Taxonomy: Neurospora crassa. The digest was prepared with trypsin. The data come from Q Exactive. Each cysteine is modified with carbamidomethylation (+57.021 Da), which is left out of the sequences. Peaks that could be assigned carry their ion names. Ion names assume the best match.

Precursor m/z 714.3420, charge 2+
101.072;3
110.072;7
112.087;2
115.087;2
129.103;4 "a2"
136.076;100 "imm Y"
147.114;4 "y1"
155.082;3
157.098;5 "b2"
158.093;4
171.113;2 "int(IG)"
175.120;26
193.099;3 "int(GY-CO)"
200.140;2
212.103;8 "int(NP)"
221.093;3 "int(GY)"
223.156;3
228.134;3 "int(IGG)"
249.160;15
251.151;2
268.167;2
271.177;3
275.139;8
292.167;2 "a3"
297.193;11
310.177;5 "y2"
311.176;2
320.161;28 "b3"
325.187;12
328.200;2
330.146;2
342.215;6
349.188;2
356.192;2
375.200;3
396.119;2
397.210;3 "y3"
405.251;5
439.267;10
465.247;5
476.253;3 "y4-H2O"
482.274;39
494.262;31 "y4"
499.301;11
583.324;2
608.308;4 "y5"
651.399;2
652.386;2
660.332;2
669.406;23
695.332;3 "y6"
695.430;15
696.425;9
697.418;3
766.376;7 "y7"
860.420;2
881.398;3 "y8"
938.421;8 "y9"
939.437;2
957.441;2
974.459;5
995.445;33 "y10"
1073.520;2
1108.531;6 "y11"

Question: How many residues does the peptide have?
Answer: The peptide has 14 residues.

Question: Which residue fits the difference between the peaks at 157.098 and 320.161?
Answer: The step is 163.063; tyrosine (Y) has residue mass 163.063 and matches it.

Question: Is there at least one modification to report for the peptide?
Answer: None.

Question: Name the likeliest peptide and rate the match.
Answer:
#1 VGYIGGDASNPSYK (99%)

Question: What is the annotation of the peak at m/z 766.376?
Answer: That's y7 at m/z 766.376, in other words the last 7 residues (ASNPSYK), charge 1+.

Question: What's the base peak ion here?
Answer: The signal at m/z 136.076 is annotated imm Y: the immonium ion of tyrosine.

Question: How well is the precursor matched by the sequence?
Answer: The theoretical m/z is 714.3437, which gives an error of -2.4 ppm.

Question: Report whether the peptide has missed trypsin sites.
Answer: No site was missed.